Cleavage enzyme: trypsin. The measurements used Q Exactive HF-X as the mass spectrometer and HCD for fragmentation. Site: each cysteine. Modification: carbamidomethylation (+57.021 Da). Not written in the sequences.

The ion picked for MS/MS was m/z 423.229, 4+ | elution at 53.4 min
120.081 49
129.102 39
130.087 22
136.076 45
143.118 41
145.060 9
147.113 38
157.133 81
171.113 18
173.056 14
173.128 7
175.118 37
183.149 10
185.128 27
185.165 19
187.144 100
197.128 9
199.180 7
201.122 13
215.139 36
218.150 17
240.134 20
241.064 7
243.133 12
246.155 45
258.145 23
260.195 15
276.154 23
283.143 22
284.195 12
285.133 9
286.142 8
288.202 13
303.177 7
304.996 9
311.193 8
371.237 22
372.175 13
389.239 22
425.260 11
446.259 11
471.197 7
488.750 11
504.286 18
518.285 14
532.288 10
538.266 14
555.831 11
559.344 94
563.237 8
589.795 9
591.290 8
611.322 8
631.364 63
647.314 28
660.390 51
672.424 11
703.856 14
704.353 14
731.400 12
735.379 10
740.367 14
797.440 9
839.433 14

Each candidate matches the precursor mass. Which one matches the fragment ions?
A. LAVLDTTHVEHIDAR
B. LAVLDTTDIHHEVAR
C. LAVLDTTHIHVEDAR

(A)
Looking at matched b and y ions, we get 11 for A, 9 for B and 9 for C.

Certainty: secure
Peak assignments: 157.133 is a2 | 246.155 is y2 | 175.118 is y1 | 647.314 is y11 2+ | 185.128 is b2 | 740.367 is y6 | 704.353 is y12 2+ isotope | 703.856 is y12 2+ | 839.433 is y7 | 284.195 is b3 | 488.750 is y8 2+ | 589.795 is y10 2+ | 611.322 is y5